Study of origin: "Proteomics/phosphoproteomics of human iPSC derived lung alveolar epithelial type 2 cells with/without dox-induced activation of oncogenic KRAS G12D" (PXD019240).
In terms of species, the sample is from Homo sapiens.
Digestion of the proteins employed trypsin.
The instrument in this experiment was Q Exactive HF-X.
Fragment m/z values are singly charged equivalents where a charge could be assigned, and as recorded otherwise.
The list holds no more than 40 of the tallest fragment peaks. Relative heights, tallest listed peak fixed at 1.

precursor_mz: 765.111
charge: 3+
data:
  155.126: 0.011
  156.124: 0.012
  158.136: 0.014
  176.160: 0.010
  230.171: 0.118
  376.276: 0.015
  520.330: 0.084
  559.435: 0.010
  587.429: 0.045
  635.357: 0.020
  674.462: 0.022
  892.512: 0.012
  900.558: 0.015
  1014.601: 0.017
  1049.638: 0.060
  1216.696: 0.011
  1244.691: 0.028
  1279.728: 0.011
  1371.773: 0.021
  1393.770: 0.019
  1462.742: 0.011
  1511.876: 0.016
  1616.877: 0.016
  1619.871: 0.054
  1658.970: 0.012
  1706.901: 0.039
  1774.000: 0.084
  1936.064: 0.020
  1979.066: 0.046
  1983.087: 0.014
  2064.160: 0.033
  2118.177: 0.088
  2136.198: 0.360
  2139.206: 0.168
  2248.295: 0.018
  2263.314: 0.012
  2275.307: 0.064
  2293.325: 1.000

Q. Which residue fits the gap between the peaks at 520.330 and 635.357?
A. Gap of 115.027 observed, consistent with residue mass 115.027 for aspartate (D).

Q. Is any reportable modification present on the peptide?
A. Yes. To be listed: a TMT 6/10/11-plex tag on the N-terminus, a TMT 6/10/11-plex tag on K1, a TMT 6/10/11-plex tag on K9 and a TMT 6/10/11-plex tag on K13.

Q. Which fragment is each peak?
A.
| m/z | ion |
|---|---|
| 230.171 | tag ion |
| 376.276 | y1 |
| 520.330 | y3 |
| 559.435 | a1 |
| 587.429 | b1 |
| 635.357 | y4 |
| 674.462 | b2 |
| 900.558 | b4 |
| 1014.601 | b5 |
| 1049.638 | y6 |
| 1216.696 | a7 |
| 1244.691 | b7 |
| 1279.728 | y8 |
| 1393.770 | y9 |
| 1619.871 | y11 |
| 1658.970 | b9 |
| 1706.901 | y12 |
| 1774.000 | b10 |
| 2293.325 | precursor |

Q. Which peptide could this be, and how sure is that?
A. (+229.16)-K(+229.16)SPENTEGK(+229.16)DGSK(+229.16) [99%]

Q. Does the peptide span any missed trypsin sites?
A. Number missed: 2, directly after K1 and K9.

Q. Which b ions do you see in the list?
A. b1, b2, b4, b5, b7, b9 and b10.

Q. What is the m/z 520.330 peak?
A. mz=520.330; ion=y3; description=the last 3 residues (GSK), charge 1+

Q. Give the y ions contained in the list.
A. y1, y3, y4, y6, y8, y9, y11 and y12.